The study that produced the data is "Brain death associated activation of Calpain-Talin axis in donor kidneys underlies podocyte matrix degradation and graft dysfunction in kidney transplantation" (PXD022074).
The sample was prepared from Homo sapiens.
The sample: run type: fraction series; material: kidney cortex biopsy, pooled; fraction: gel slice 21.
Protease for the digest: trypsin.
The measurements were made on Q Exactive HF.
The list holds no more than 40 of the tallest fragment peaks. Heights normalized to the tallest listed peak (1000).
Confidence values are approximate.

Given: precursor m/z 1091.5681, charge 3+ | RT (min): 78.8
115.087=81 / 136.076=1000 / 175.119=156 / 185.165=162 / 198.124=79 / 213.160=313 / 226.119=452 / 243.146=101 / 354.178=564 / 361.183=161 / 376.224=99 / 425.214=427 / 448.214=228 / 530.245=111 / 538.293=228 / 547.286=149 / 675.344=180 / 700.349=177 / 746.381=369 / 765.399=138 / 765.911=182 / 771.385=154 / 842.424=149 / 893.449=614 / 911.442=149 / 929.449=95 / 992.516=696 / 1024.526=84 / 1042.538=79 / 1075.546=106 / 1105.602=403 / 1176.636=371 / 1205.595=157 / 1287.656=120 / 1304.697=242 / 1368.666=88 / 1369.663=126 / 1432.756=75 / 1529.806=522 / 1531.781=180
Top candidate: LVYPPGFMGLAASLYYPQQAIVFAQVSGER, near certain, 99%
Modifications: none | Elemental formula: C154H230N36O41S | Intensity explained: 73% | Cleavages seen: 14 of 29 | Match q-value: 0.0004 | Taxon: Homo sapiens
Ions assigned: 175.12 = y1 | 361.18 = y3 | 448.21 = y4 | 547.29 = y5 | 675.34 = y6 | 746.38 = y7 | 893.45 = y8 | 992.52 = y9 | 1105.60 = y10 | 1176.64 = y11 | 1432.76 = y13 | 1529.81 = y14 | 213.16 = b2 | 376.22 = b3 | 185.17 = a2 | 198.12 = internal-PQ-CO | 226.12 = internal-PQ | 354.18 = internal-PQQ | 425.21 = internal-PQQA | 530.25 = internal-PPGFM | 136.08 = immonium Y